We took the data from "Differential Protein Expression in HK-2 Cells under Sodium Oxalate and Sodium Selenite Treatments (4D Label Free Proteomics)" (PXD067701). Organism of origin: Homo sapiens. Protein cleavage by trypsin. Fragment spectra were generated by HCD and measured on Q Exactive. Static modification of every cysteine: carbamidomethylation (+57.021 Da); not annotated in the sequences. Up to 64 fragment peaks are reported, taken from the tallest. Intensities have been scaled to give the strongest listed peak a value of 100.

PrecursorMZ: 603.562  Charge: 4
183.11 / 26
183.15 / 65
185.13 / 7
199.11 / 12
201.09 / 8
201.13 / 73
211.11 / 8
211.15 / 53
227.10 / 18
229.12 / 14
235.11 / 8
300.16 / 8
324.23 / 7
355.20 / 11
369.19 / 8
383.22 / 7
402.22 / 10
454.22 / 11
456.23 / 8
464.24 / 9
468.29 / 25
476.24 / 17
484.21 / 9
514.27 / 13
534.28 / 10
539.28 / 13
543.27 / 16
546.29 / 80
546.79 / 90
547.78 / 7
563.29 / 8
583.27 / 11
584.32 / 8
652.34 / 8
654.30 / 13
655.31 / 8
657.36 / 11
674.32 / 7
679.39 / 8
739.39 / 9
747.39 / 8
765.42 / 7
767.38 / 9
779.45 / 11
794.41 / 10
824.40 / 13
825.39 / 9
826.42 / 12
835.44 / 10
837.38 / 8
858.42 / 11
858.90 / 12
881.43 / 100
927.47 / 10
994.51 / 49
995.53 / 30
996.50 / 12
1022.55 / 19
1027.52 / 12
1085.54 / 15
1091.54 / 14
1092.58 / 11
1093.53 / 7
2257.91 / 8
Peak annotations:
* 402.22 = y3+
* 539.28 = y4+
* 739.39 = y6+
* 826.42 = y7+
* 927.47 = y8+
* 464.24 = y8++
* 1085.54 = y10+
* 543.27 = y10++
* 674.32 = y12++
* 858.42 = y16++
* 229.12 = b2+
* 211.11 = b2-H2O+
* 655.31 = b12-NH3++
* 996.50 = b19-H2O++
* 201.13 = a2+
Best candidate: EVPEKLPEAADFGTTSSLHFVH, probability 0.90
Modified residues: none; Elemental formula: C109H163N27O35; Protein: G-rich sequence factor 1 (GRSF1, Q12849); Protein positions: 383-404; Observed mass: 2410.219 Da; Specificity: one end was not made by the enzyme